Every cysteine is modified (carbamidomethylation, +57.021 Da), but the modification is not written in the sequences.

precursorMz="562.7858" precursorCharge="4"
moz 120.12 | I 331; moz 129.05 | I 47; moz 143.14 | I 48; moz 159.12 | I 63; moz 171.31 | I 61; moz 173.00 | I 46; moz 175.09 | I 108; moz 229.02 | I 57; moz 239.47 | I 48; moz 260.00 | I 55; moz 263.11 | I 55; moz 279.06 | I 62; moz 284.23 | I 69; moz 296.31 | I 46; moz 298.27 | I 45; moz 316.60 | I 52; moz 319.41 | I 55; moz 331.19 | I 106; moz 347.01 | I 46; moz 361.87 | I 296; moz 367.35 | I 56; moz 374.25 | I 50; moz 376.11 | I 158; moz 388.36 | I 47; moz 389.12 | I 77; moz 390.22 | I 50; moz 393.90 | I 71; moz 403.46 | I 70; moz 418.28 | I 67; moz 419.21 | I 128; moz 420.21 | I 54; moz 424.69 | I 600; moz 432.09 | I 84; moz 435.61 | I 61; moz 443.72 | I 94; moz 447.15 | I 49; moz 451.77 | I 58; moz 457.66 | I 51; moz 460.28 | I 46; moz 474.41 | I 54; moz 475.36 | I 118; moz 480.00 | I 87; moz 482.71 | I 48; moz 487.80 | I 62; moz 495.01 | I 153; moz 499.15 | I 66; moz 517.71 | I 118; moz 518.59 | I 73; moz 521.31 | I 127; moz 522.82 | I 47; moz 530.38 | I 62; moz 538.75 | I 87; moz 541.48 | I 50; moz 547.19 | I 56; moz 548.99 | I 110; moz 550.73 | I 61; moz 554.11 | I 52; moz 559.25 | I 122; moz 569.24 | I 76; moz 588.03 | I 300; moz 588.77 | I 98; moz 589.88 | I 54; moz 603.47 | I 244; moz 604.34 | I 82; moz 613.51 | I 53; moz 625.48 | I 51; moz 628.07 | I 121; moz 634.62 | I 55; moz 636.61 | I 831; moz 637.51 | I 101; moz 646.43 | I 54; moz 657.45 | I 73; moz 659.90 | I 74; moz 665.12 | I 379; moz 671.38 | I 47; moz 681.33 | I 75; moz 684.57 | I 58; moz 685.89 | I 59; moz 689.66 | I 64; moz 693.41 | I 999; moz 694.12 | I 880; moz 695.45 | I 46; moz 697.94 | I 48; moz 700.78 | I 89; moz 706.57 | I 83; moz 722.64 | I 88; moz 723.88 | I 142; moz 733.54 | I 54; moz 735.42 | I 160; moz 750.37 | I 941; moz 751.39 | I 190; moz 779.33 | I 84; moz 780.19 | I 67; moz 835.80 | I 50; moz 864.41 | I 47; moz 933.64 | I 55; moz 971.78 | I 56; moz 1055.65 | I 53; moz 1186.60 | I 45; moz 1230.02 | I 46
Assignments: {"120.12": "immonium F", "175.09": "y1", "331.19": "y2", "424.69": "y11(3+)", "432.09": "b8(2+)", "443.72": "y12(3+)", "559.25": "y9(2+)", "588.03": "y10(2+)", "636.61": "y11(2+) or y18(3+)", "646.43": "y5", "665.12": "y12(2+)", "681.33": "b14(2+)", "693.41": "y13(2+)", "750.37": "b7", "751.39": "b7+i"}
Peptide: QRGGFGFLGGPGETQIEADRR
Estimated probability: 99%
Theoretical neutral mass: 2247.1145 Da | Error: -0.2 ppm | Cleavages seen: 10 of 20 | Species: Methylorubrum extorquens

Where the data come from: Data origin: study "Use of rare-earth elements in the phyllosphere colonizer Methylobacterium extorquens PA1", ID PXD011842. The sample was prepared from Methylorubrum extorquens PA1. Recorded for this sample: strain: PA1; material: bacterial cells. The proteins were cleaved with trypsin. MS instrument: Orbitrap Fusion | fragmentation: HCD. Fragment m/z values are accurate only to about 0.5.